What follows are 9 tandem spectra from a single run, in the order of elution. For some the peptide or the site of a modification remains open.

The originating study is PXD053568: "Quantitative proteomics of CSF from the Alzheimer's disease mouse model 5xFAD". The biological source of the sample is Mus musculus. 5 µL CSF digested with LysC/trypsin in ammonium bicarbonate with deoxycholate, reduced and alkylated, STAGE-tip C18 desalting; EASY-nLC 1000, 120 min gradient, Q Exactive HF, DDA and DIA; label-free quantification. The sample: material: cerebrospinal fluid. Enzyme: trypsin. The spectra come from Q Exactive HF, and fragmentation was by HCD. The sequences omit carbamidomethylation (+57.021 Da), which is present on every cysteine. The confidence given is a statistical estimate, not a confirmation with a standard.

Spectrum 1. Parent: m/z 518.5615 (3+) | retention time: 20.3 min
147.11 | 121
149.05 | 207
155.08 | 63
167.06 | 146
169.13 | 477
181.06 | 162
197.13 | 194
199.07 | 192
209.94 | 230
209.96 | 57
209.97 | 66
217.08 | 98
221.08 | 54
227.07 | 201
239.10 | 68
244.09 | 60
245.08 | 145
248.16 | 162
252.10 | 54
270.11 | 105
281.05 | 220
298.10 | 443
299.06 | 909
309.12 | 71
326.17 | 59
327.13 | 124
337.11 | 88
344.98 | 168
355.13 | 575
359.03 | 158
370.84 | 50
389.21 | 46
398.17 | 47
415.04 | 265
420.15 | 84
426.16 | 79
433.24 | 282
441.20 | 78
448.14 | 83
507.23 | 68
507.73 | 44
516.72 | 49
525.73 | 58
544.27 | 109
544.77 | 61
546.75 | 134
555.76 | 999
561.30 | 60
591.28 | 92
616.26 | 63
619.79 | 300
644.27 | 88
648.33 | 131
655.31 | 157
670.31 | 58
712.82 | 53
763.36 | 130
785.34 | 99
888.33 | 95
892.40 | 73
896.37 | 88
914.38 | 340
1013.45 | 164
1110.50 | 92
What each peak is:
147.11  y1
169.13  internal-PV-CO
197.13  internal-PV
217.08  a2
227.07  b2-H2O
244.09  internal-DAG
245.08  b2
248.16  y2
298.10  b3-H2O
355.13  b4-H2O
426.16  b5-H2O
433.24  y4
507.23  y9++
544.27  y5-NH3
546.75  y10-H2O++
555.76  y10++
561.30  y5
591.28  y11++
619.79  y12++
648.33  y6
655.31  y13++
712.82  y14++
763.36  y7
888.33  b9-H2O
896.37  y8-H2O
914.38  y8
1013.45  y9
1110.50  y10
Match: EDAGAPVEDSQGQTK plus a sodium ion in place of a proton (+21.982 Da), site not determined (90%)

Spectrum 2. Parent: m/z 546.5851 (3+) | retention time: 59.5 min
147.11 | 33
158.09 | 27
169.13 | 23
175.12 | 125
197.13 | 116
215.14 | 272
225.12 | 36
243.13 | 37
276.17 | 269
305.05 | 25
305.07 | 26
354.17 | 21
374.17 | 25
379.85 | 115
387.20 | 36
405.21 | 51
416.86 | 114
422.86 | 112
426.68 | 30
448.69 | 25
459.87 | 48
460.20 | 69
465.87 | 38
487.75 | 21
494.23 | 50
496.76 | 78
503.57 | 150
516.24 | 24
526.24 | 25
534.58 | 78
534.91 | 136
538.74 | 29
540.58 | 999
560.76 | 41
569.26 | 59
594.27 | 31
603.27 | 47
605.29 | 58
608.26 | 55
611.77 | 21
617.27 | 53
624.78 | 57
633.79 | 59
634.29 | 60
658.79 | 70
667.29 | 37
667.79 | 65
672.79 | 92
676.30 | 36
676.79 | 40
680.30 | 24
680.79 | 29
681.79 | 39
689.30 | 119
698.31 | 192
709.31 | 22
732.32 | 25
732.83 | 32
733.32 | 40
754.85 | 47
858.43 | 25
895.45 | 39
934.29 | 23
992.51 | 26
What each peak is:
158.09  y1-NH3
169.13  internal-PV-CO
175.12  y1
197.13  internal-PV
215.14  a2
225.12  b2-H2O
243.13  b2
276.17  y2
354.17  b3-H2O
387.20  y3-H2O
405.21  y3
422.86  y11+++
465.87  y12+++
503.57  y13+++
516.24  y4-H2O
540.58  prec-H2O+++
605.29  y5
624.78  y11-H2O++
633.79  y11++
634.29  y11++ iso1
689.30  y12-H2O++
698.31  y12++
754.85  y13++
858.43  y8
Match: ELEEQLGPVAEETR + a calcium ion in place of two protons (+37.947 Da) (site open) (90%)

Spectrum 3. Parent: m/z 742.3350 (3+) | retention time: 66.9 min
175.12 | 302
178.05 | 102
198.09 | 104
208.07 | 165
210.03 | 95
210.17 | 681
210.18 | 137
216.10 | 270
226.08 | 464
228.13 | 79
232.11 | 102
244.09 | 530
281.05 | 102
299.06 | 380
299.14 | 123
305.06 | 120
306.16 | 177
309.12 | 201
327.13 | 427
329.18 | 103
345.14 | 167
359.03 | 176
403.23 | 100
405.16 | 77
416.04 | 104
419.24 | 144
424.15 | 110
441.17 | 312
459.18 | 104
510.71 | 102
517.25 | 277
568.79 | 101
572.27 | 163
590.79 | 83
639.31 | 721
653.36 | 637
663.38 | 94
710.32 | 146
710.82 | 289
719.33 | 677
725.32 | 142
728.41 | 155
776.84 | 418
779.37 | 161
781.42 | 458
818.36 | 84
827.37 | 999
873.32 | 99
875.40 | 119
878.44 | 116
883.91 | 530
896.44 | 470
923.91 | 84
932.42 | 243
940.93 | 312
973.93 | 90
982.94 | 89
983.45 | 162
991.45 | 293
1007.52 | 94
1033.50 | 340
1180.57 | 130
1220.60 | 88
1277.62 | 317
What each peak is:
175.12  y1
216.10  a2
226.08  b2-H2O
228.13  internal-NL
244.09  b2
306.16  y2
327.13  b3-H2O
329.18  internal-TNL
345.14  b3
405.16  internal-CPF
419.24  y3
441.17  b4-H2O
459.18  b4
517.25  y8++
572.27  b5
590.79  y9++
639.31  y10++
653.36  y5
710.32  y11-H2O++
710.82  y11-NH3++
719.33  y11++
776.84  y12++
781.42  y6
818.36  y13-H2O++
827.37  y13++
875.40  y14-NH3++
883.91  y14++
896.44  y7
932.42  y15-NH3++
940.93  y15++
982.94  y16-NH3++
983.45  y16-NH3++ iso1
991.45  y16++
1033.50  y8
1180.57  y9
1277.62  y10
Match: (+27.99)-SQTNLTDCPFHDQPHLMR (90%)
PTMs: formylation on the N-terminus | Mass error: +1.9 ppm | Order not shown by the fragments: S1-Q2, P14-H15

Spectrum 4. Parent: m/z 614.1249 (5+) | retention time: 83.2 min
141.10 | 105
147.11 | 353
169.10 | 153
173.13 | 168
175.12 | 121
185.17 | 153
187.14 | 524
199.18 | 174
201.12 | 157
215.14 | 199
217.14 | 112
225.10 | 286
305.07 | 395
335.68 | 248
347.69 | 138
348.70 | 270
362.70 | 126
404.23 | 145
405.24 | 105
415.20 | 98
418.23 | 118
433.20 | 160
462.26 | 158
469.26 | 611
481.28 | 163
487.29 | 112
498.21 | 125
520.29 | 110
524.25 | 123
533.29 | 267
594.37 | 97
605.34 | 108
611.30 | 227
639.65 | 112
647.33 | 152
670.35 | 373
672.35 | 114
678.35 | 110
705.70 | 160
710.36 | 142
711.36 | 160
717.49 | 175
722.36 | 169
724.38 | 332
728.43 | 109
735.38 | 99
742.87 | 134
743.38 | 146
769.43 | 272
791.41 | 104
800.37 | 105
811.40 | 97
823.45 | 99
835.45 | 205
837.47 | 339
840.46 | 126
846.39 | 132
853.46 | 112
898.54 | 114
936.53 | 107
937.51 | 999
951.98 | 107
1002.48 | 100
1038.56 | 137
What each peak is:
141.10  internal-PA-CO
147.11  y1
169.10  internal-PA
173.13  internal-LS-CO
187.14  internal-TL-CO
199.18  a2
201.12  internal-LS
215.14  internal-TL
225.10  internal-SH
335.68  y6++
362.70  b6++
433.20  internal-ASHH
462.26  y4
469.26  y9++
498.21  internal-LSHC
533.29  y5
611.30  b5
639.65  y18+++
670.35  y6
724.38  b6
742.87  y14++
743.38  y14++ iso1
769.43  y7
811.40  y15++
837.47  b7
840.46  y8
936.53  b8
937.51  y9
1038.56  y10
Match: LLSHCLLVTLASHHP(+15.99)ADFTPAVHASLDK (65%)

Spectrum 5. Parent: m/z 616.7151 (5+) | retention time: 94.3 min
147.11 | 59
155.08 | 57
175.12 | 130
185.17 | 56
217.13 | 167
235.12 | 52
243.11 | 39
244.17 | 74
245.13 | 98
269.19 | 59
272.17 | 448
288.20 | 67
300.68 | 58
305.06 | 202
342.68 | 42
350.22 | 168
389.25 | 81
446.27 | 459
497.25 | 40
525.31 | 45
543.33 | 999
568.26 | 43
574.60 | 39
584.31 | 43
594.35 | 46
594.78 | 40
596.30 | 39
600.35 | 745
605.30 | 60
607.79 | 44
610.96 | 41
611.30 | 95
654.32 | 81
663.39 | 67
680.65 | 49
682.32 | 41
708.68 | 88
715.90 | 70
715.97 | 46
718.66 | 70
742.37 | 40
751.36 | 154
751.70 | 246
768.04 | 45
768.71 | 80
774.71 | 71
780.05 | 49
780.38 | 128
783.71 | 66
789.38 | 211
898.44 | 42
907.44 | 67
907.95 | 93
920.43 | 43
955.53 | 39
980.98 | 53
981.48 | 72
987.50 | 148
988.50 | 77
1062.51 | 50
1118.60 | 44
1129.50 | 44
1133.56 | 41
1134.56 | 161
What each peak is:
155.08  internal-GP
175.12  y1
185.17  a2
235.12  internal-PH
243.11  internal-QN
272.17  y5++
288.20  y2
300.68  y6++
350.22  b3
389.25  y3
446.27  y4
497.25  b4
525.31  y5-H2O
543.33  y5
600.35  y6
605.30  b16+++
611.30  b5
654.32  b17+++
682.32  b12++
708.68  b18+++
751.36  b19+++
751.70  b19+++ iso1
789.38  b20+++
898.44  b16-H2O++
907.44  b16++
907.95  b16++ iso1
955.53  y9
980.98  b17++
981.48  b17++ iso1
1062.51  b18++
1118.60  y10
Match: VLHM(+15.99)NTGSCLPHLLSHFYQNLGPGTIR isolated at M+1 (99%)
PTMs: oxidation on M4 | Order not shown by the fragments: V1-H3, T6-H12, L13-H16

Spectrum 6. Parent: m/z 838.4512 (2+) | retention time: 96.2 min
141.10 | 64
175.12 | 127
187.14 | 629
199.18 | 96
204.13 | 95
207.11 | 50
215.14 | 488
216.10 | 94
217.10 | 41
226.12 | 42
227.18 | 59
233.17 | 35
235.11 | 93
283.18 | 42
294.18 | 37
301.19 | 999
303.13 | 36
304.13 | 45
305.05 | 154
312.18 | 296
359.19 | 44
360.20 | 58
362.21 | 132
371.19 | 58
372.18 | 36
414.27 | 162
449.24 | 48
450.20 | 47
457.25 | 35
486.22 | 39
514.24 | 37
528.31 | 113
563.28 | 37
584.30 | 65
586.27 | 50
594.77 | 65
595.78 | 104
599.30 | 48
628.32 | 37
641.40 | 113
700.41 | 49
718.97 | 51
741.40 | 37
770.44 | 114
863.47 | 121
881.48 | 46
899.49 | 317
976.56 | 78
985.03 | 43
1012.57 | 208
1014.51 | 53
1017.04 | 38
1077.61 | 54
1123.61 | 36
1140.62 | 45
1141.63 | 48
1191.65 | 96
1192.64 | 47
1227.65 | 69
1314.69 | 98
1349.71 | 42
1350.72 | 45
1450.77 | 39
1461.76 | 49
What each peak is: none
Match: unknown

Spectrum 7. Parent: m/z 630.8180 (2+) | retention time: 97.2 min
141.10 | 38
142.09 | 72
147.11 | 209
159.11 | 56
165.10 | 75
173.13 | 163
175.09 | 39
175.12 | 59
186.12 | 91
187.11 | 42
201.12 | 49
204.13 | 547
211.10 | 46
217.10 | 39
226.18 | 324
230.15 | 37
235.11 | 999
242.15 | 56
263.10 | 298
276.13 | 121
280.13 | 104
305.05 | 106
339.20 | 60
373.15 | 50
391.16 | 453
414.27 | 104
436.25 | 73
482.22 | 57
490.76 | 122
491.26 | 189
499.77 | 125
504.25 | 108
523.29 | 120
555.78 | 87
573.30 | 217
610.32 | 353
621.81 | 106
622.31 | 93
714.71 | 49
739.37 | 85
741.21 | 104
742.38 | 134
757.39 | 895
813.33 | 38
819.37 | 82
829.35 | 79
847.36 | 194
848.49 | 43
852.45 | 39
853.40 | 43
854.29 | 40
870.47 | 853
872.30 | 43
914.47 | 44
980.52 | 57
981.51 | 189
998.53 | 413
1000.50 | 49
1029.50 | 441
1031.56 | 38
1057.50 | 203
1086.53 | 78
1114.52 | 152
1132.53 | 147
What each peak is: none
Match: no confident match

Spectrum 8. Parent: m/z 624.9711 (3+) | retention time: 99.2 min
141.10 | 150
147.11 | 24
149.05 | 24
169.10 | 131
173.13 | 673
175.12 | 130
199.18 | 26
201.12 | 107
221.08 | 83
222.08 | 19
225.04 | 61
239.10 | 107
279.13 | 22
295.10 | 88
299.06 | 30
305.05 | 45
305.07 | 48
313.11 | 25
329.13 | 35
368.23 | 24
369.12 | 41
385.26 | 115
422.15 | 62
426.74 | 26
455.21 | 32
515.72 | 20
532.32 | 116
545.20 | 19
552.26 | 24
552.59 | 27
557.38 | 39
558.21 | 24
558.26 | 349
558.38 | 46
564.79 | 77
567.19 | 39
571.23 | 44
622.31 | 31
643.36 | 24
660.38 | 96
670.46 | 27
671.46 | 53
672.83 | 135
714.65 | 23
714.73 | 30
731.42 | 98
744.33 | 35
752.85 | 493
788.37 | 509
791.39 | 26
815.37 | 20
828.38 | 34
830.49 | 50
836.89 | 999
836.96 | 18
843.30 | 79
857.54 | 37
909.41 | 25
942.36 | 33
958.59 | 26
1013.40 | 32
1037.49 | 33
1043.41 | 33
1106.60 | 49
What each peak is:
141.10  internal-PA-CO
169.10  internal-PA
173.13  a2
175.12  y1
201.12  b2
329.13  internal-PAC
368.23  y3-NH3
385.26  y3
532.32  y4
558.26  y14+++
567.19  internal-PACTD(+21.98)
622.31  y10++
643.36  y5-NH3
660.38  y5
672.83  y11++
731.42  y6
744.33  y12-NH3++
752.85  y12++
788.37  y13++
828.38  y14-NH3++
830.49  y7
836.89  y14++
1043.41  b9
1106.60  y9
Match: SIPACTDFEVAQFPLR with a sodium ion in place of a proton (+21.982 Da); the site is not settled (90%)

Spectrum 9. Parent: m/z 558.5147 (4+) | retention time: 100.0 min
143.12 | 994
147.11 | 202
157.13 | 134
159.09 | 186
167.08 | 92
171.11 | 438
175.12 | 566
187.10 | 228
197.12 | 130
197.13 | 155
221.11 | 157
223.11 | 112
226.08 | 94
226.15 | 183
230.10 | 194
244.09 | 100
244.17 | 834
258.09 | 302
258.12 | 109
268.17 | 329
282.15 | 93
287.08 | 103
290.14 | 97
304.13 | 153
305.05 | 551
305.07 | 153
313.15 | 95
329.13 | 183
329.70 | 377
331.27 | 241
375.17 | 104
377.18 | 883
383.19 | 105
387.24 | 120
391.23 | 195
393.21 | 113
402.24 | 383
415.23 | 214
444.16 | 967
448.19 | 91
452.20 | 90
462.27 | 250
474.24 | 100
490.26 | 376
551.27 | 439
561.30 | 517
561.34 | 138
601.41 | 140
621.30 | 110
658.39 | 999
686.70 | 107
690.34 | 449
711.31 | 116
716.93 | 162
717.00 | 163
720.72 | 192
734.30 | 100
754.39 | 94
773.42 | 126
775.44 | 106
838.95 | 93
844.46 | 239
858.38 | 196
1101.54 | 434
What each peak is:
143.12  a2
147.11  y1
171.11  b2
226.15  y2-H2O
244.17  y2
268.17  internal-PVA
329.13  internal-PCA
329.70  y6++
383.19  internal-ADPV
391.23  y3
415.23  internal-PVAF
444.16  internal-PCAD
462.27  y4
474.24  b5-H2O
551.27  y10++
561.34  y5
621.30  b6-H2O
658.39  y6
773.42  y7
844.46  y8
1101.54  y10
Match: AVSSFFSGSCVPCADPVAFPK isolated at M+1 (99%)
PTMs: only the fixed ones | Order not shown by the fragments: A1-V2, S3-V11, P12-C13